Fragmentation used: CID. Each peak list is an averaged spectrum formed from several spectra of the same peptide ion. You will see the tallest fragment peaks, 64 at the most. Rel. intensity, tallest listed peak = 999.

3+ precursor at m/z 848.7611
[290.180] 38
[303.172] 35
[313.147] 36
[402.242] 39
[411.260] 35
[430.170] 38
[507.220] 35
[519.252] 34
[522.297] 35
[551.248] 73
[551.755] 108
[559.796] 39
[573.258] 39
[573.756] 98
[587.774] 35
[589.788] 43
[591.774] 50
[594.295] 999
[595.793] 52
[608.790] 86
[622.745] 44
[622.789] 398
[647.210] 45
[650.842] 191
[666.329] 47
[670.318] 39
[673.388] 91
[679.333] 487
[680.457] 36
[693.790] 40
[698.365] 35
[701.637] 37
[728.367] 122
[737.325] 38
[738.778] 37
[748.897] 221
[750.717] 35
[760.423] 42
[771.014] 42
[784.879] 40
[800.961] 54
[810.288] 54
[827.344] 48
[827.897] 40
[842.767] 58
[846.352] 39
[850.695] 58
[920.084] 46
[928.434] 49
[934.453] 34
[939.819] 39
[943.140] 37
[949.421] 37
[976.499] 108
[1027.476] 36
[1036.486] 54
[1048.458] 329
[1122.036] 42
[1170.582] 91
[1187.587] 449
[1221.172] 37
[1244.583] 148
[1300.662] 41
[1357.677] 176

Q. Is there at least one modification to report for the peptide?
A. None to report.

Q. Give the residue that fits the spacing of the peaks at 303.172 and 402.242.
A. The match is valine (V): gap 99.070, residue mass 99.068.

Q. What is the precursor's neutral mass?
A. 2543.261 Da, from (m/z − 1.00728) × 3.

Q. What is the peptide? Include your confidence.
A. AAYGRPDDTTPVLPNESSSLAVQR - 0.99

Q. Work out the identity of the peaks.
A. y(2)+ +QR = 303.172 | y(3)+ +V = 402.242 | y(6)+ +SLA = 673.388 | y(7)+ +S = 760.423 | y(9)+ +ES = 976.499 | y(11)+ +PN = 1187.587 | y(11)++ = 594.295 | y(12)+ +L = 1300.662 | y(12)++ = 650.842 | y(14)++ +PV = 748.897 | b(5)+ = 519.252 | b(8)+ +PDD = 846.352 | b(10)+ +TT = 1048.458 | b(11)++ +P = 573.258 | b(12)+ +V = 1244.583 | b(12)++ = 622.789 | b(13)+ +L = 1357.677 | b(13)++ = 679.333 | b(15)++ +PN = 784.879 | b(20)++ = 1036.486 | y(11)-NH3+ = 1170.582 | b(13)-H2O++ = 670.318 | b(20)-H2O++ = 1027.476 | precursor-H2O+++ = 842.767 | int. TPVL = 411.260